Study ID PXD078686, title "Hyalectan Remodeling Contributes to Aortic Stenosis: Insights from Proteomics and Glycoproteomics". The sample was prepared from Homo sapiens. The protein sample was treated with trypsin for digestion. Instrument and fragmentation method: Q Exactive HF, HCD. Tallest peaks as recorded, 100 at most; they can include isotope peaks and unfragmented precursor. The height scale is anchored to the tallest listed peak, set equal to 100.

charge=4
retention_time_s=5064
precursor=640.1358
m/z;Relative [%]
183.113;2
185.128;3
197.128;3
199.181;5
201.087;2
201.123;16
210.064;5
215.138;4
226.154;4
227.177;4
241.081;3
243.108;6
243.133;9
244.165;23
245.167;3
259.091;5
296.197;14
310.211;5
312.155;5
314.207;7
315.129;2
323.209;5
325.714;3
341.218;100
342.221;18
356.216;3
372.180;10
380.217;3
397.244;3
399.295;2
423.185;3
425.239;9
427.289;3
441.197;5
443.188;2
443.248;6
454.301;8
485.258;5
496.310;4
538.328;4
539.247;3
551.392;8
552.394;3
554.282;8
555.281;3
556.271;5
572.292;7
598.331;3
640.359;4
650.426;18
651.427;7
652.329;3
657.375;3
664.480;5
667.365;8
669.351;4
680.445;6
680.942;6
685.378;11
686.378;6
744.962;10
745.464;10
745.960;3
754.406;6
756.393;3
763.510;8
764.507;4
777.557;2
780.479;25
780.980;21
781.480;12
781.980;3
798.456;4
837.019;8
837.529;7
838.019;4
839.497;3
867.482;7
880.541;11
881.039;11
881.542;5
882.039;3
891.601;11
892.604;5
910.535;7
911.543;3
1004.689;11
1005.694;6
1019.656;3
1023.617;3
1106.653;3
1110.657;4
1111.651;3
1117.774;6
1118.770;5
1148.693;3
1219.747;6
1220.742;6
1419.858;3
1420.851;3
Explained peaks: y2 244.165; y3 341.218; y4 454.301; y6 650.426; y6^2 325.714; y7 763.510; y8 891.601; y9 1004.689; y10 1117.774; y12^2 680.445; y13^2 744.962; y14^2 780.479; y15^2 837.019; y16^2 880.541; b2 201.123; b3 314.207; b4 427.289; b6 685.378; b7 798.456; y2-18 226.154; y3-18 323.209; b2-18 183.113; b3-18 296.197; b5-18 538.328; b6-18 667.365; b8-18 867.482; b21-18^2 1148.693; a4 399.295; internal-LA 185.128; internal-PV 197.128; internal-LL-28 199.181; internal-AE 201.087; internal-LE-28 215.138; internal-LL 227.177; internal-EE-18 241.081; internal-NQ 243.108; internal-LE 243.133; internal-EE 259.091; internal-LPV 310.211; internal-AEN 315.129; internal-LLE 356.216; internal-AENQ 443.188; internal-SLLE 443.248; internal-LLEE 485.258; y2 iso1 245.167; y3 iso1 342.221; y6 iso1 651.427; y12^2 iso1 680.942; b6 iso1 686.378; y13^2 iso1 745.464; y13^2 iso2 745.960; y7 iso1 764.507; y14^2 iso1 780.980; y14^2 iso2 781.480; y14^2 iso3 781.980; y16^2 iso1 881.039; y16^2 iso2 881.542; y16^2 iso3 882.039; y8 iso1 892.604; y9 iso1 1005.694; y10 iso1 1118.770
Call: LSLLEELSLAENQLLKLPVLPPK, 0.99
Modifications: none
Molecular formula: C119H205N27O34
Calculated mass: 2556.5142 Da
Share of listed intensity explained: 76%
Bonds covered: 17 of 22
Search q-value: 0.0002
Protein: Mimecan (OGN, P20774)
Location: 166-188
Species: Homo sapiens
Observed mass: 2556.514 Da